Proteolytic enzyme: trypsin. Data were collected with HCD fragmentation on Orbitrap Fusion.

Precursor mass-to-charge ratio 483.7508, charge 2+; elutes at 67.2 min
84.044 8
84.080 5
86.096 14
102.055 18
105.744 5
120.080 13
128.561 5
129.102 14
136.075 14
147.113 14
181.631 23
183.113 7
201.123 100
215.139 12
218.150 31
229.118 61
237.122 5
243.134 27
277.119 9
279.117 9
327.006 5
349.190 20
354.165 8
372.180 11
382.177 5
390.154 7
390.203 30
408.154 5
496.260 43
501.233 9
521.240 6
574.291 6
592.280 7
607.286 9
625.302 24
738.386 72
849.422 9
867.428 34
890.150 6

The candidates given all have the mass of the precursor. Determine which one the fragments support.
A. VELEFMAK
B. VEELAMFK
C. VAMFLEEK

Choose A, VELEFMAK. Matched ions (b and y): 8 for A, 5 for B and 2 for C.

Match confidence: firm, 99%
Fragment annotation: 84.04 (Imm-E-H2O), 84.08 (Imm-K-NH3), 86.10 (Imm-L/I), 102.06 (Imm-E), 120.08 (Imm-F), 129.10 (y1-H2O), 147.11 (y1), 201.12 (a2), 215.14 (internal-EL-CO), 218.15 (y2), 229.12 (b2), 243.13 (internal-EL), 277.12 (internal-EF), 279.12 (internal-FM), 349.19 (y3), 390.20 (internal-LEF), 496.26 (y4), 521.24 (internal-LEFM), 607.29 (y5-H2O), 625.30 (y5), 738.39 (y6), 849.42 (y7-H2O), 867.43 (y7)